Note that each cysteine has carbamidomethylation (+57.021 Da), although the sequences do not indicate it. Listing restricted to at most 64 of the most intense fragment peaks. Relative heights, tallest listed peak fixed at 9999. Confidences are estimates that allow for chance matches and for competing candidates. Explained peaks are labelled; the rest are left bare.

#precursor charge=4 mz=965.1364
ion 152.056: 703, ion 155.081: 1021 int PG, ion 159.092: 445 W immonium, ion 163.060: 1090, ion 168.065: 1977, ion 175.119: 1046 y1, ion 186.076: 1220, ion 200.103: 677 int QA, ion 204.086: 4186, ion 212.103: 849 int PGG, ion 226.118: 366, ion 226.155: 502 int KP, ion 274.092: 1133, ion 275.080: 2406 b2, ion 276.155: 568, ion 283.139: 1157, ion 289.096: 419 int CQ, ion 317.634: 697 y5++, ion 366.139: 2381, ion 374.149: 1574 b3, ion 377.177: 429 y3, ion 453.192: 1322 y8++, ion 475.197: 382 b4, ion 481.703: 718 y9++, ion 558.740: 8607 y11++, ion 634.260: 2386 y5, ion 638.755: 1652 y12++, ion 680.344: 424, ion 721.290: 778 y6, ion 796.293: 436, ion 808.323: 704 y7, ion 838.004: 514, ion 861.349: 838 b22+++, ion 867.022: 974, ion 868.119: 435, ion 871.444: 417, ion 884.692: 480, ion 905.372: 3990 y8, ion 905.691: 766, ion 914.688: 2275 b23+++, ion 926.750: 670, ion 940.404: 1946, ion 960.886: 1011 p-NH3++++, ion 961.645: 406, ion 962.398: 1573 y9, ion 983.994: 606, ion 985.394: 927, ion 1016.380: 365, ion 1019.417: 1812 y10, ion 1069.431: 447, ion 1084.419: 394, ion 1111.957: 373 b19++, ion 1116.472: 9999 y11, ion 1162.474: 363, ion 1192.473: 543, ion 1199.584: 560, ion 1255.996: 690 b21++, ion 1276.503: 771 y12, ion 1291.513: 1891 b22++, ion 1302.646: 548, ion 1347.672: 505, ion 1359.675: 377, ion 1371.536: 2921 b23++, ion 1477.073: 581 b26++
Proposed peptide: NCVTTTWKPSCCPGHYGSECQACPGGPSSPCSDR (confidence 90%)
Modifications: only the fixed ones
Elemental formula: C154H233N49O56S6
Share of listed intensity explained: 66%
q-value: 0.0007
Precursor neutral mass: 3856.516 Da

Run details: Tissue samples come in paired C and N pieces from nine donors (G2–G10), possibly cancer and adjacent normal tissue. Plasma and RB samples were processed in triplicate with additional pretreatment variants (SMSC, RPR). The sample was digested using trypsin. Fragmentation was done with HCD.